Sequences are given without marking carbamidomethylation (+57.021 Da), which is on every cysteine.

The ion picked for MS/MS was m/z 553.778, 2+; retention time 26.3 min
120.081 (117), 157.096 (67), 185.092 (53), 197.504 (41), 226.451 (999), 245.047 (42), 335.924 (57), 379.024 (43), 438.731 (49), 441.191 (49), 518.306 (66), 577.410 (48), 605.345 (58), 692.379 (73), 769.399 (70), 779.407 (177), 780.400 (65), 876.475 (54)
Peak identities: 779.407 is y7; 120.081 is imm(F); 692.379 is y6; 518.306 is y4; 605.345 is y5; 876.475 is y8; 438.731 is y8^2
Interpretation: (ac)-TSPSSSPVFR, probability 0.99
Theoretical neutral mass: 1105.5404 Da
Bond coverage: 5 of 9
Source protein: Transient receptor potential cation channel subfamily V member 2 (TRPV2, Q9Y5S1)
Residues: 2-11
Observed mass: 1105.541 Da

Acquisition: Sampled organism(s): Homo sapiens. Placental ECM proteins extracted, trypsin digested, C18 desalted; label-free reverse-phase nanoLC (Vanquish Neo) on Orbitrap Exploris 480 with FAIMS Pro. The sample: material: decellularized placental extracellular matrix. The digesting enzyme was trypsin. Which instrument? Orbitrap Exploris 480.